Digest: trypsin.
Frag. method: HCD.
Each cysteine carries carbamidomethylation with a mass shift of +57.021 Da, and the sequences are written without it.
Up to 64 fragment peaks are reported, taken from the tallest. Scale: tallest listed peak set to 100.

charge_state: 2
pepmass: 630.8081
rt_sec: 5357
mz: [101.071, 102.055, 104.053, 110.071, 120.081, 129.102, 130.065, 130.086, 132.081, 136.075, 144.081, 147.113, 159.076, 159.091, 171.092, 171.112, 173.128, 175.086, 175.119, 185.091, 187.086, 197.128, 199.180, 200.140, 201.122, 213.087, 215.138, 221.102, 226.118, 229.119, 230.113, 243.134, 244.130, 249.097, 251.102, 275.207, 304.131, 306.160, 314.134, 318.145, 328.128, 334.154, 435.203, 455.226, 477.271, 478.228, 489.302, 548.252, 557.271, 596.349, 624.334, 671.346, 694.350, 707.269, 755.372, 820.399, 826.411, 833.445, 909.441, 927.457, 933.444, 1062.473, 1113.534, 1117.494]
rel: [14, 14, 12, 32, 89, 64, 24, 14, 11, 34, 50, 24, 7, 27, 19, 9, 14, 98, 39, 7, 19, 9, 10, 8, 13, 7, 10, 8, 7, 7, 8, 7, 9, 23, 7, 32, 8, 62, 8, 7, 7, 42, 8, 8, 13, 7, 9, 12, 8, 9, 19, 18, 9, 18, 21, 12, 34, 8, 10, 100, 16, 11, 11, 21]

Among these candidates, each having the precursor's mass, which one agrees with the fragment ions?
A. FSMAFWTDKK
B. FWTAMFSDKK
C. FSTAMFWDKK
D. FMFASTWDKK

FWTAMFSDKK, option B. Counting the matched b and y ions gives 4 for A, 10 for B, 4 for C and 4 for D.

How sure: 99%
Annotated peaks:
- y8+, 927.457
- Imm-F, 120.081
- y1-H2O+, 129.102
- a2+, 306.160
- b2+, 334.154
- y7+, 826.411
- y2+, 275.207
- Imm-W, 159.091
- y1+, 147.113
- y6+, 755.372
- y5+, 624.334
- y1-NH3+, 130.086
- Imm-M, 104.053
- y9+, 1113.534
- y8-H2O+, 909.441
- internal DK, 244.130
- y8-H2O++, 455.226
- internal TAM, 304.131
- y9++, 557.271
- b3+, 435.203
- internal FSDK, 478.228